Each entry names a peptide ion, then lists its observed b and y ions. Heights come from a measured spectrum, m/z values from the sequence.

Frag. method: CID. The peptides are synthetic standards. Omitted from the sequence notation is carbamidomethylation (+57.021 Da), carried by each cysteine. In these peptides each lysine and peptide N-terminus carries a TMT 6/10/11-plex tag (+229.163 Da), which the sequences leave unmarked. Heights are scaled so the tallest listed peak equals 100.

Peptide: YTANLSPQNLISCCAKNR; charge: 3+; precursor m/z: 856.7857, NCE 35
323.714	3	y(3)^2
393.234	16	b(1)
494.281	16	b(2)
519.263	3	y(6)^2
562.779	19	y(7)^2
565.318	19	b(3)
619.321	16	y(8)^2
646.420	6	y(3)
675.863	6	y(9)^2
679.361	48	b(4)
717.457	71	y(4)
732.884	13	y(10)^2
792.445	61	b(5)
845.440	19	y(12)^2
877.488	6	y(5)
879.477	100	b(6)
888.956	45	y(13)^2
945.498	19	y(14)^2
1002.519	26	y(15)^2
1037.518	23	y(6)
1088.562	61	y(17)^2
1104.589	19	b(8)
1124.550	65	y(7)
1140.598	19	b(16)^2
1197.619	65	b(17)^2
1218.632	6	b(9)
1237.634	29	y(8)
1331.716	6	b(10)
1350.718	6	y(9)
1444.800	6	b(11)
1464.761	6	y(10)
1689.873	10	y(12)

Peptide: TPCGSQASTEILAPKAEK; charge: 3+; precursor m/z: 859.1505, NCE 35
331.218	15	b(1)
376.276	13	y(1)
467.310	2	y(4)^2
505.318	5	y(2)
515.837	58	y(5)^2
551.355	37	y(6)^2
576.355	10	y(3)
588.301	7	b(3)
607.897	15	y(7)^2
645.323	7	b(4)
664.439	16	y(8)^2
728.961	4	y(9)^2
732.355	25	b(5)
779.484	8	y(10)^2
823.000	11	y(11)^2
860.413	3	b(6)
922.548	4	y(13)^2
931.451	18	b(7)
933.613	6	y(4)
966.064	3	y(14)^2
994.575	9	y(15)^2
1000.548	12	b(15)^2
1018.482	10	b(8)
1030.666	100	y(5)
1036.067	4	b(16)^2
1074.590	3	y(16)^2
1100.588	21	b(17)^2
1101.703	48	y(6)
1119.530	4	b(9)
1123.117	90	y(17)^2
1214.787	24	y(7)
1248.573	18	b(10)
1327.871	5	y(8)
1361.657	8	b(11)
1456.914	3	y(9)
1474.741	8	b(12)
1545.778	10	b(13)
1557.962	2	y(10)
1644.994	2	y(11)

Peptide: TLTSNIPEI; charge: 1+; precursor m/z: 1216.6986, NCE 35
444.302	6	b(2)
545.350	6	b(3)
632.382	7	b(4)
746.425	71	b(5)
859.509	100	b(6)
956.561	1	b(7)
1085.604	3	b(8)